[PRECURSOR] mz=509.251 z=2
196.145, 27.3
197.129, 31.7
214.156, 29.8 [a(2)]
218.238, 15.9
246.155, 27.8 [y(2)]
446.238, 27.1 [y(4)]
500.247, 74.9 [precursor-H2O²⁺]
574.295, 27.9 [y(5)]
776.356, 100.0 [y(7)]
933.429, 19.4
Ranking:
1. QLSDQAEAR, probability 99%
Mods: none
Monoisotopic mass: 1016.4887 Da
Matched intensity: 75%
Bonds covered: 4 of 8
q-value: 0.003

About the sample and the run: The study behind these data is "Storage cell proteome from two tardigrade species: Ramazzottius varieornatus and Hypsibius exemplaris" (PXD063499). Organisms in this study: Ramazzottius varieornatus and Hypsibius exemplaris. Sample conditions: material: storage cells; treatment: starved 48 h. The peptides result from digestion with trypsin. Recorded with HCD fragmentation (instrument: Orbitrap Exploris 480).